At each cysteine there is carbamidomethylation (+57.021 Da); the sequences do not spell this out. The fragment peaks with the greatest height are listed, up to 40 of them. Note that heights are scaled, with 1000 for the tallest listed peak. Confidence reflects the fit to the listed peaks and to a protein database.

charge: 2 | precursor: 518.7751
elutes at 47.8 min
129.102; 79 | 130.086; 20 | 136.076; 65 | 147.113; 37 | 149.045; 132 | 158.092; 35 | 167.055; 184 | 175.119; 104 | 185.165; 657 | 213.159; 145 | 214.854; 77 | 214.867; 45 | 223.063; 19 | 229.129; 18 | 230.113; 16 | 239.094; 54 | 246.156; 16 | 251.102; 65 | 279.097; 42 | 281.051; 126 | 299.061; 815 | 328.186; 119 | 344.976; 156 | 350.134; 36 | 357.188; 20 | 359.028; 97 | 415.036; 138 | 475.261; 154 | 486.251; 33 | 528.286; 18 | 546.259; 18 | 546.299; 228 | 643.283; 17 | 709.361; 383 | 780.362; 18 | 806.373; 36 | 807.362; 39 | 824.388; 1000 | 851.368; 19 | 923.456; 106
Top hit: LVDYATQAR (99%)
Precursor error: +0.7 ppm; Share of listed intensity explained: 61%; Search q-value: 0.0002; Protein match: Motility protein A-flagellar motor component (NAMH_1162, B9LAA0); Measured neutral mass: 1035.536 Da; Order taken from the database: T6-Q7
Peak labels:
mz,ion
175.119,y1+
246.156,y2+
475.261,y4+
546.299,y5+
709.361,y6+
824.388,y7+
923.456,y8+
213.159,b2+
328.186,b3+
158.092,y1-NH3+
229.129,y2-NH3+
357.188,y3-NH3+
528.286,y5-H2O+
806.373,y7-H2O+
807.362,y7-NH3+
185.165,a2+
230.113,int. TQ
251.102,int. DY-CO
279.097,int. DY
350.134,int. DYA
136.076,immonium Y

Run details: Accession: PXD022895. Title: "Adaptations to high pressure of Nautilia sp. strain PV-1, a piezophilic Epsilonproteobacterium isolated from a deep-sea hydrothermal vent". The sample comes from Nautilia sp. PV-1. Cells lysed in Laemmli buffer with sonication and urea, SDS-PAGE gel bands trypsin-digested, peptides desalted on a precolumn and separated on a 75 µm nano column; label-free spectral counting on Q Exactive HF with nanoelectrospray. The sample: strain: PV-1; material: cells; genome: NZ_CP026530. The proteins had been digested by trypsin. Instrument: Q Exactive HF.